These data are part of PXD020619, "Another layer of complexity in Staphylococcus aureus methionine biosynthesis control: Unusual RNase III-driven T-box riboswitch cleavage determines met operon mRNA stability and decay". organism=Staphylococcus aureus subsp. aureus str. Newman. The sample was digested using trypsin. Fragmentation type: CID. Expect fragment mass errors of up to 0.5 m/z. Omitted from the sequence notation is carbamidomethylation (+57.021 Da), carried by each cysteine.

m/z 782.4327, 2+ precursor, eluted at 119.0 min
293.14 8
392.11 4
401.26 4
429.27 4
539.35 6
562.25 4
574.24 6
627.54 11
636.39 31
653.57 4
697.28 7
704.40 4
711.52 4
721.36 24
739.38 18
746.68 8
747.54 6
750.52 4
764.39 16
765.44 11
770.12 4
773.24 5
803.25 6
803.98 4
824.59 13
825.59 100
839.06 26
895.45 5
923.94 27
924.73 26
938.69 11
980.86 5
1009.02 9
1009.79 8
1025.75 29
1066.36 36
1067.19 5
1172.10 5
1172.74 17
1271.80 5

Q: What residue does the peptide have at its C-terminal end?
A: Lysine, K.

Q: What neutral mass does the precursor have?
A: 1562.851 Da, calculated as (m/z − 1.00728) × 2.

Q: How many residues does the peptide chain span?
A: 13 residues.

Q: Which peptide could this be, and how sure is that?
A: YEVM[Oxidation]SIPTLIVFK[Label:13C(6)15N(2)]
P(correct): 99%

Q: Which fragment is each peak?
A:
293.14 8 b2
392.11 4 b3
401.26 4 y3
429.27 4 unknown
539.35 6 b4
562.25 4 unknown
574.24 6 unknown
627.54 11 y5
636.39 31 y11^2
653.57 4 unknown
697.28 7 unknown
704.40 4 unknown
711.52 4 y6-17
721.36 24 b6-18
739.38 18 b6
746.68 8 unknown
747.54 6 unknown
750.52 4 unknown
764.39 16 unknown
765.44 11 unknown
770.12 4 unknown
773.24 5 unknown
803.25 6 unknown
803.98 4 unknown
824.59 13 unknown
825.59 100 y7
839.06 26 unknown
895.45 5 unknown
923.94 27 unknown
924.73 26 unknown
938.69 11 y8
980.86 5 unknown
1009.02 9 unknown
1009.79 8 unknown
1025.75 29 y9
1066.36 36 unknown
1067.19 5 unknown
1172.10 5 unknown
1172.74 17 y10
1271.80 5 y11

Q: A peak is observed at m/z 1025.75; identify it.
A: You are looking at y9 at m/z 1025.75, which corresponds to the last 9 residues (SIPTLIVFK), charge 1+.